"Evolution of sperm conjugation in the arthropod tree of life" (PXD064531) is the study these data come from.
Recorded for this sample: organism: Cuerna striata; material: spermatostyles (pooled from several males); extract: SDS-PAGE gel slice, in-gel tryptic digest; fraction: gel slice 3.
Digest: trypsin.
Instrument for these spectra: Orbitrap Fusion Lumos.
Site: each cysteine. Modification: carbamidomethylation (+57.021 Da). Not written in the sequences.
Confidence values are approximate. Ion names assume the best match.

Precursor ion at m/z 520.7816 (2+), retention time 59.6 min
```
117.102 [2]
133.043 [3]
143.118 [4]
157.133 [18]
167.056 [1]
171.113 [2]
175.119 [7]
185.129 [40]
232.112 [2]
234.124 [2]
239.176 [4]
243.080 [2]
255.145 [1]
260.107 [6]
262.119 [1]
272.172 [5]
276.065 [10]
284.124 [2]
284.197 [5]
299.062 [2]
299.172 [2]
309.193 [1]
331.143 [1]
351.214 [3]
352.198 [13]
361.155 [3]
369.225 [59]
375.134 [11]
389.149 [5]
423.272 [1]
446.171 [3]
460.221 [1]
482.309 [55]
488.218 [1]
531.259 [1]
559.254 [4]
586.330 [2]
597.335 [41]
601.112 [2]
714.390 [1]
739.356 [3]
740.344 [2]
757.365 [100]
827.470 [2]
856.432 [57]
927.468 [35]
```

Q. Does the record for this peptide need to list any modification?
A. Nope.

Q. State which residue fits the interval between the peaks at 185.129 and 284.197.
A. They sit 99.068 apart, and that matches valine (V) (residue mass 99.068).

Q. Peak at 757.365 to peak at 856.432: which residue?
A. It works out to 99.067, which fits valine (V) (residue mass 99.068).

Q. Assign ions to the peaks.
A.
175.119	y1
272.172	y2
369.225	y3
482.309	y4
597.335	y5
299.172	y5 2+
757.365	y6
856.432	y7
927.468	y8
185.129	b2
284.197	b3
559.254	b5
255.145	y2-NH3
351.214	y3-H2O
352.198	y3-NH3
739.356	y6-H2O
740.344	y6-NH3
157.133	a2
531.259	a5
143.118	int(AV-CO)
171.113	int(AV)
232.112	int(VC-CO)
260.107	int(VC)
276.065	int(CD)
331.143	int(AVC)
375.134	int(VCD)
389.149	int(CDI)
446.171	int(AVCD)
488.218	int(VCDI)
133.043	Imm-C(cam)

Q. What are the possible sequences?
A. IAVCDIPPR
Match confidence: 0.99
Also possible: none

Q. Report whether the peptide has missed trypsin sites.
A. No missed sites.

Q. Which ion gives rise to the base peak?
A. Assignment for m/z 757.365: y6, i.e. the last 6 residues (CDIPPR), charge 1+.